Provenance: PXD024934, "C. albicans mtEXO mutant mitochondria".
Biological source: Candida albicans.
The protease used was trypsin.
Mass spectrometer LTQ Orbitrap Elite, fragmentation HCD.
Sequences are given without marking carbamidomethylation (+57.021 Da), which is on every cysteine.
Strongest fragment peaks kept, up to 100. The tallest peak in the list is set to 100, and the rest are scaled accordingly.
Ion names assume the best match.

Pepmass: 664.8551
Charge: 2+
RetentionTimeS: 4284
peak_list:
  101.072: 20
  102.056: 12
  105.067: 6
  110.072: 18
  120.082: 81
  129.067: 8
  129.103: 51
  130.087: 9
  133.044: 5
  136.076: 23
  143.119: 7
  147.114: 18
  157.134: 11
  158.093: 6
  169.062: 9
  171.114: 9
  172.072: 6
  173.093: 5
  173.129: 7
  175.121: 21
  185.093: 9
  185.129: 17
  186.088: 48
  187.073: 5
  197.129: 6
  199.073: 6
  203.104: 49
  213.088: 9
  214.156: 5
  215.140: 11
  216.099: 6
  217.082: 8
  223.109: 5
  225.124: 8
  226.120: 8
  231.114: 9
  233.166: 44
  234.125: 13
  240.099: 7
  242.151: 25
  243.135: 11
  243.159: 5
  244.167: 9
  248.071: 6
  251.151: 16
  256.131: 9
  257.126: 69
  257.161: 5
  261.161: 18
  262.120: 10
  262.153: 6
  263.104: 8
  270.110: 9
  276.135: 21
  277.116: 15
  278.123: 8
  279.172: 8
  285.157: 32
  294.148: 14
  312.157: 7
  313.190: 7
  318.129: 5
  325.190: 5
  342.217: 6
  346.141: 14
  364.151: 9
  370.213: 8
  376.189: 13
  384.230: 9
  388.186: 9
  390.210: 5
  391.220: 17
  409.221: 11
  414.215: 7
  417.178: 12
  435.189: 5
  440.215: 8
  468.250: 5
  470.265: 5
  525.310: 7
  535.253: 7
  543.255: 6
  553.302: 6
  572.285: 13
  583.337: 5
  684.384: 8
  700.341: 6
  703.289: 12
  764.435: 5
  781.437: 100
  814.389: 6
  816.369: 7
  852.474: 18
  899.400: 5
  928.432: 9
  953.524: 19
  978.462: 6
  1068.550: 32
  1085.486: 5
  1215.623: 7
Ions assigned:
110.072: imm(H)
120.082: imm(F)
158.093: y1-NH3
175.121: y1
233.166: a2
256.131: internal PTG
261.161: b2
346.141: internal FDT-H2O
364.151: internal FDT
376.189: b3
391.220: y7^2
409.221: internal GHTL
435.189: internal FDTA
583.337: y5
684.384: y6
781.437: y7
852.474: y8
953.524: y9
1068.550: y10
1215.623: y11
Proposed sequence: IFDTAPTGHTLR, 0.99
Mods: none | Mass error: +5.4 ppm | Protein's organism: Candida albicans | Cleavage: one end was not made by the enzyme | Stretches of unproven order: G8-L11